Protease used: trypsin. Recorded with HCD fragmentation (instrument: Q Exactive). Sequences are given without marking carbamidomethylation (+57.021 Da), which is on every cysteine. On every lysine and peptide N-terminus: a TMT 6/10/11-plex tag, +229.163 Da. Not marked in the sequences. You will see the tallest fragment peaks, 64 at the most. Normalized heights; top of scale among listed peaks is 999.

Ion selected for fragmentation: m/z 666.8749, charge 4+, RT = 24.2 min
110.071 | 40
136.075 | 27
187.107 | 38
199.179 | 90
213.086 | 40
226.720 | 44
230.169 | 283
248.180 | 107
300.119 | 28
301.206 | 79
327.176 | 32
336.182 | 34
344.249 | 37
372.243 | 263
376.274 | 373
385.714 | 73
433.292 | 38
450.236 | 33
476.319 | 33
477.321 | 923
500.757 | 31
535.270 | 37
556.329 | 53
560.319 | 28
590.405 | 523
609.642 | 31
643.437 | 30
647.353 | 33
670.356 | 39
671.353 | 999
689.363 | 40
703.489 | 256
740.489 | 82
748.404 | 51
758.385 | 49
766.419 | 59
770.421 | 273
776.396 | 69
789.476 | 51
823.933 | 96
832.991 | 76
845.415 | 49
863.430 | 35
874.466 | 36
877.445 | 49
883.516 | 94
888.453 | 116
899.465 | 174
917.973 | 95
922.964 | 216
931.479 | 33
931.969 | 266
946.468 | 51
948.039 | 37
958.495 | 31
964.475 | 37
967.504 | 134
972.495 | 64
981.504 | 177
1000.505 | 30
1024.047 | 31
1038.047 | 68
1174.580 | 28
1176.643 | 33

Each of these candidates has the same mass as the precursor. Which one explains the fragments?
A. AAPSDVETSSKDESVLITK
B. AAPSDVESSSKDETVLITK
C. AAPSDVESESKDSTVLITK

Answer: A

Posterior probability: 99%
Peaks accounted for: {"int SV": 187.107, "cleaved tag": 230.169, "int PSD": 300.119, "b1": 301.206, "a2": 344.249, "b2": 372.243, "y1": 376.274, "y2": 477.321, "b4": 556.329, "int SKD": 560.319, "y3": 590.405, "int SSKD": 647.353, "b5": 671.353, "int SKDE": 689.363, "y4": 703.489, "b11²⁺": 766.419, "b6": 770.421, "y10²⁺": 789.476, "b12²⁺": 823.933, "y11²⁺": 832.991, "y12²⁺": 883.516, "b13²⁺": 888.453, "b7": 899.465, "b14-H2O²⁺": 922.964, "b14²⁺": 931.969, "y13²⁺": 948.039, "b15-H2O²⁺": 972.495, "b15²⁺": 981.504, "b8": 1000.505, "b16²⁺": 1038.047, "b10": 1174.580}